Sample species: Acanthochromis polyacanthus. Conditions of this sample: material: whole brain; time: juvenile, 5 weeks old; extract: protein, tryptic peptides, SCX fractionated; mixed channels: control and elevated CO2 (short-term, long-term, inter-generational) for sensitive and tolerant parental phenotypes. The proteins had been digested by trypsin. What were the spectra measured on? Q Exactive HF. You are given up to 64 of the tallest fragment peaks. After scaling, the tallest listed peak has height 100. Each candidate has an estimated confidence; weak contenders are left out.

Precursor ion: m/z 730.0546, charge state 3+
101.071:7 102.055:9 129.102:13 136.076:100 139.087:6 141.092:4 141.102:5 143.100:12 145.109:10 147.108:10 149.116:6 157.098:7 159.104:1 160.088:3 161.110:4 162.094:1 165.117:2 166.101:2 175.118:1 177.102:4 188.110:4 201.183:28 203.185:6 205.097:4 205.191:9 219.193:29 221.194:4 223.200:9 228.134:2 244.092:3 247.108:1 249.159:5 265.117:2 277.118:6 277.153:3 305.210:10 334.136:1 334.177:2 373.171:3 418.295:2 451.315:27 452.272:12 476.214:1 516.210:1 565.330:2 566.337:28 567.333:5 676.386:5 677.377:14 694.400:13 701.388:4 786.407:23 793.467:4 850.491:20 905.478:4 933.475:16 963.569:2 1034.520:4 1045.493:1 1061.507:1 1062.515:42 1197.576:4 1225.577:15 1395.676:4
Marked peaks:
| m/z | ion |
|---|---|
| 136.076 | immonium Y |
| 1062.515 | b6 |
| 566.337 | y2 |
| 451.315 | y1 |
| 786.407 | b4 |
| 850.491 | y5 |
| 933.475 | b5 |
| 1225.577 | b7 |
| 677.377 | y3-NH3 |
| 694.400 | y3 |
| 129.102 | int. GV-CO |
| 305.210 | tag ion |
| 102.055 | immonium E |
| 157.098 | int. GV |
| 101.071 | immonium Q |
| 277.118 | int. FE |
| 249.159 | int. YL-CO |
| 676.386 | y3-H2O |
| 1034.520 | a6 |
| 1395.676 | b9 |
| 1197.576 | a7 |
| 177.102 | int. GF-CO |
| 905.478 | a5 |
| 793.467 | y4 |
| 701.388 | a3 |
| 205.097 | int. GF |
| 244.092 | int. QD |
| 277.153 | int. YL |
| 963.569 | y6 |
| 334.177 | int. YLG |
| 228.134 | int. VQ |
| 334.136 | int. GFE |
| 1045.493 | b6-NH3 |
Likeliest peptide: [iTRAQ8plex]-FNYGFEYLGVQDK[iTRAQ8plex]
How sure: 99%
PTMs: an iTRAQ 8-plex tag on the N-terminus and an iTRAQ 8-plex tag on K13
Precursor mass error: -1.9 ppm
Cleavages seen: 9 of 12
From protein: Cytoplasmic dynein 1 heavy chain 1 (A0A3Q1GM75)
Position in protein: 1858-1870
Neutral mass: 2187.142 Da
Stretches of unproven order: F1-G4